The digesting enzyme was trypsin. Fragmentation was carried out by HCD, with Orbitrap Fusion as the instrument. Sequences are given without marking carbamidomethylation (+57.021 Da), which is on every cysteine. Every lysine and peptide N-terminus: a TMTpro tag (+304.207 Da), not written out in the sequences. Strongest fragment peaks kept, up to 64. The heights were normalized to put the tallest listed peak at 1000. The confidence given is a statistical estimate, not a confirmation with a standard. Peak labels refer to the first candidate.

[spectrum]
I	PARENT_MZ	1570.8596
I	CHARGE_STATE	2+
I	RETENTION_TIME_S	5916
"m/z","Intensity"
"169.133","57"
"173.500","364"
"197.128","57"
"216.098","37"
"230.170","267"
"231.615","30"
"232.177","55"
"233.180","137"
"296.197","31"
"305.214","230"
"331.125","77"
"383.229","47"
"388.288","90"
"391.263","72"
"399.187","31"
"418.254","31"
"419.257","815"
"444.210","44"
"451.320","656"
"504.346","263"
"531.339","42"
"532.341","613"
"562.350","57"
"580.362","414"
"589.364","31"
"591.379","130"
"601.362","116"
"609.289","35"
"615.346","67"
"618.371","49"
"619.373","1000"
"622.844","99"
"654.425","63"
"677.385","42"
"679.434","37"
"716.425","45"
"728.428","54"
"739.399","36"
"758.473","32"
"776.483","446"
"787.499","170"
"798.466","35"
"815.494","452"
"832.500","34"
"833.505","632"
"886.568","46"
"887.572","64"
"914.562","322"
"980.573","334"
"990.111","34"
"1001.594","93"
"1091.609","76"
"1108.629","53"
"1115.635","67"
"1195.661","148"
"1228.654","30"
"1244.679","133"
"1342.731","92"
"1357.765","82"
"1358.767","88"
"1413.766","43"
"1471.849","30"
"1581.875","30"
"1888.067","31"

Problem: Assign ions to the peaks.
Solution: y1+ at 451.320, y2+ at 580.362, y3+ at 679.434, y4+ at 776.483, y5+ at 833.505, y6+ at 980.573, y7+ at 1108.629, y8+ at 1195.661, y9+ at 1342.731, y10+ at 1413.766, b1+ at 419.257, b2+ at 532.341, b3+ at 619.373, b4+ at 716.425, b5+ at 815.494, b6+ at 914.562, b7+ at 1001.594, b8+ at 1115.635, b9+ at 1244.679, b10+ at 1357.765, y2-H2O+ at 562.350, y4-H2O+ at 758.473, y7-NH3+ at 1091.609, b3-H2O+ at 601.362, b5-NH3+ at 798.466, b12-H2O+ at 1581.875, a1+ at 391.263, a2+ at 504.346, a3+ at 591.379, a5+ at 787.499, a6+ at 886.568, int PV-CO at 169.133, int PV at 197.128, int SQ at 216.098, int PVV at 296.197, int SNE at 331.125, int SPVV at 383.229, int SNEL at 444.210, whole tag at 305.214, b10+ iso1 at 1358.767

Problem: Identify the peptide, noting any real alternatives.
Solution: NLSPVVSNELLEQAFSQFGPVEK
Estimated confidence: 99%

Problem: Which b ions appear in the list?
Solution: b1, b2, b3, b4, b5, b6, b7, b8, b9 and b10.

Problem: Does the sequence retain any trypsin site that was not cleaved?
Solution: No site was missed.